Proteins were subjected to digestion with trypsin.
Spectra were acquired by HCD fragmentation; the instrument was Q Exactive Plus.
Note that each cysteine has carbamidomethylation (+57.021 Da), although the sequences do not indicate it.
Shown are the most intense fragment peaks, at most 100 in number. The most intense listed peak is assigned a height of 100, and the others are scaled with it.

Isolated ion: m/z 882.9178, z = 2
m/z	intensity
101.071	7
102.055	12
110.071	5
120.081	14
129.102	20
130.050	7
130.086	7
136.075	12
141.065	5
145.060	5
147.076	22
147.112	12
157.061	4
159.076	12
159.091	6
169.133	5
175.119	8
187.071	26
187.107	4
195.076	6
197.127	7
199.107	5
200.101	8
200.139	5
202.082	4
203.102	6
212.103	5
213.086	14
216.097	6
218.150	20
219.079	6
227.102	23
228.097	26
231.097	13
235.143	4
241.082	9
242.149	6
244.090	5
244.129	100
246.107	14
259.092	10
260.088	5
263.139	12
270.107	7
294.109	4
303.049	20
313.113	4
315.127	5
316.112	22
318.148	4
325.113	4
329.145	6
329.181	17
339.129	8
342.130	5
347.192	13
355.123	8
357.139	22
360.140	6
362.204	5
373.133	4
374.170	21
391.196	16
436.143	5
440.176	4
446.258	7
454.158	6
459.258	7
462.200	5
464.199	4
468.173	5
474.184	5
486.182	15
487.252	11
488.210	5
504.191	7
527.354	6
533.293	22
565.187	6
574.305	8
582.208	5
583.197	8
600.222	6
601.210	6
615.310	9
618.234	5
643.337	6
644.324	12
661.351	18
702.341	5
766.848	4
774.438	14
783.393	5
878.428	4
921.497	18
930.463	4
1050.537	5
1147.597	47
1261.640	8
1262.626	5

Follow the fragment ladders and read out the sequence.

With a charge of 2+, the precursor at m/z 882.9178 amounts to 1763.821 Da as a neutral molecule.

y ions: C-terminus first, starting mass water plus a proton (19.018):
y1 147.112: +128.094 = K
y2 218.150: +71.038 = A
y3 347.192: +129.042 = E
y4 446.258: +99.066 = V
y5 533.293: +87.035 = S
y6 661.351: +128.058 = Q
y7 774.438: +113.087 = L/I
y8 921.497: +147.059 = F
y9 1050.537: +129.040 = E
y10 1147.597: +97.060 = P
y11 1261.640: +114.043 = N
What is left from the last y ion to MH+: 503.19 = an unassigned stretch

Reading from the N-terminal end, the b series starts at a proton (1.007):
b2 145.060: +144.053 = perhaps G + S (order unknown)
b3 246.107: +101.047 = T
b5 504.191: +258.084 = maybe E + E
b6 618.234: +114.043 = N

Together the steps give <144.053>T<258.084>NPEFLQSVEAK, with each open stretch written as its mass. L is written for L/I.

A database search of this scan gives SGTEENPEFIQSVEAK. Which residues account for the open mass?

144.053 = SG (calculated 144.053)
258.084 = EE (calculated 258.085)
Calculated mass 1763.821 Da; observed 1763.821 Da.

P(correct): 99%
Peak annotations: y1+ +K at 147.112, y2+ +A at 218.150, y3+ +E at 347.192, y4+ +V at 446.258, y5+ +S at 533.293, y6+ +Q at 661.351, y7+ +I at 774.438, y8+ +F at 921.497, y9+ +E at 1050.537, y10+ +P at 1147.597, y10++ at 574.305, y11+ +N at 1261.640, b2+ +SG at 145.060, b3+ +T at 246.107, b5+ +EE at 504.191, b6+ +N at 618.234, y1-H2O+ at 129.102, y1-NH3+ at 130.086, y2-H2O+ at 200.139, y3-H2O+ at 329.181, y6-H2O+ at 643.337, y6-NH3+ at 644.324, b3-H2O+ at 228.097, b4-H2O+ at 357.139, b5-H2O+ at 486.182, b6-H2O+ at 600.222, b6-NH3+ at 601.210, int. TEE-H2O at 342.130, int. EEN-H2O at 355.123, int. TEE at 360.140, int. EEN at 373.133, int. PEF at 374.170, int. TEEN at 474.184, int. PEFI at 487.252, int. NPEF at 488.210, int. PEFIQ at 615.310, int. PEFIQS at 702.341, imm(Q) at 101.071, imm(E) at 102.055, imm(F) at 120.081